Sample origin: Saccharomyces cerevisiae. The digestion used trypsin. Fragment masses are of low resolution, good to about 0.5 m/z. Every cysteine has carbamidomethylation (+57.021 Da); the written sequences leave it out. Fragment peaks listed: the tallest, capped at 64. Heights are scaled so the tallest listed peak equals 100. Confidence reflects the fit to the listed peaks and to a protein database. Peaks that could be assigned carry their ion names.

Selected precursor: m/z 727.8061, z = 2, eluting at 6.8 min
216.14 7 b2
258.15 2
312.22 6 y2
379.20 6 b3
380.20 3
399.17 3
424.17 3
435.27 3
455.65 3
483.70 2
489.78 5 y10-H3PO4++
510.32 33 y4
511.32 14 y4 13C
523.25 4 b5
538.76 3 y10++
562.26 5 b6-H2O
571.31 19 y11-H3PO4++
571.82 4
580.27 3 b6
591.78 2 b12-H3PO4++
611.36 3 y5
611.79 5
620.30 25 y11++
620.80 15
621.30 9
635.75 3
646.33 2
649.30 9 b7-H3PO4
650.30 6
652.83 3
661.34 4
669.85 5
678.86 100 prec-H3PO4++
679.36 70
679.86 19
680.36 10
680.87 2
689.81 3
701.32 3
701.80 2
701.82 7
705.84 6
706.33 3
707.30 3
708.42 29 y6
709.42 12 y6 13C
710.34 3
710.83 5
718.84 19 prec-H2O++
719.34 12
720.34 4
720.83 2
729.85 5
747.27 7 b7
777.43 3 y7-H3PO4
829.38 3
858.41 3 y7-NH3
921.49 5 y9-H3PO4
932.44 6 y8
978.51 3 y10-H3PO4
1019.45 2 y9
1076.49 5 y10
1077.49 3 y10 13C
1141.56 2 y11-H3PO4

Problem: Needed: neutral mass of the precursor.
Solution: Evaluating 2 × (m/z − 1.00728) gives 1453.598 Da.

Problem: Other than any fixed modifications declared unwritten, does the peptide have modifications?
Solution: Yes. The peptide carries the following: phosphorylation on S7.

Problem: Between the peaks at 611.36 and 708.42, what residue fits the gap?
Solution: It works out to 97.06, which fits proline (P) (residue mass 97.05).

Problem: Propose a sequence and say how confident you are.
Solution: SQYGSGS[Phospho]PTPTHR
ID confidence: 99%

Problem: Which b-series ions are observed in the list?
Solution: b2, b3, b5, b6 and b7.

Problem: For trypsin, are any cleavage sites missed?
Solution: Zero missed sites.

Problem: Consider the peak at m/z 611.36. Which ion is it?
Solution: Peak at m/z 611.36, assigned y5: the last 5 residues (TPTHR), charge 1+.

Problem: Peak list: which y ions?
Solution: y2, y4, y5, y6, y8, y9, y10 and y11.